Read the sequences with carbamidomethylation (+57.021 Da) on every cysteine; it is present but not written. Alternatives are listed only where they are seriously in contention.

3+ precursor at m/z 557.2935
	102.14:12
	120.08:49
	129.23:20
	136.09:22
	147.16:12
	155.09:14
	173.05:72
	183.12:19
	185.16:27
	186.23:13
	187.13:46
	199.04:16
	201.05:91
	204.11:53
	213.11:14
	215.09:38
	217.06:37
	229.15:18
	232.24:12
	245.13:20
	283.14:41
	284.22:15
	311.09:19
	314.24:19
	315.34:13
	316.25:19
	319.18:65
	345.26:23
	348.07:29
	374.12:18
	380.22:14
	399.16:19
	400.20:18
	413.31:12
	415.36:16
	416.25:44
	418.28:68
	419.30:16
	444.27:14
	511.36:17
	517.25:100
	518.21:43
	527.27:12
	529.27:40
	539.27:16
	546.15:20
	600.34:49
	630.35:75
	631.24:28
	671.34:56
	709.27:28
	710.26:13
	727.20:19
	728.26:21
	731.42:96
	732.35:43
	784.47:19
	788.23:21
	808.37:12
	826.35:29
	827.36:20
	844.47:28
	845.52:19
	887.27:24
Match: AEFYSEVLTLVVDGK
How sure: 0.50
Alternatives: AEFYSEVLTIVVDGK (confidence 0.50)
Observed mass: 1668.859 Da
Peak annotations (top candidate):
m/z 120.08: imm. F
m/z 136.09: imm. Y
m/z 147.16: y1+
m/z 173.05: a2+
m/z 187.13: y2-NH3+
m/z 201.05: b2+
m/z 204.11: y2+
m/z 319.18: y3+
m/z 348.07: b3+
m/z 418.28: y4+
m/z 419.30: y4+ iso1
m/z 517.25: y5+
m/z 518.21: y5+ iso1
m/z 630.35: y6+
m/z 631.24: y6+ iso1
m/z 709.27: b6-H2O+
m/z 710.26: b6-H2O+ iso1
m/z 727.20: b6+
m/z 731.42: y7+
m/z 732.35: y7+ iso1
m/z 808.37: b7-H2O+
m/z 826.35: b7+
m/z 827.36: b7+ iso1
m/z 844.47: y8+
m/z 845.52: y8+ iso1

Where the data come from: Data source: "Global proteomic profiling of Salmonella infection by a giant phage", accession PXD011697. The material is from Salmonella phage SPN3US. Sample conditions: material: cells; medium: M9CA medium with glucose. Protease for the digest: trypsin. Measured on Orbitrap Fusion Lumos. The fragment scans are low resolution (about ±0.5 m/z).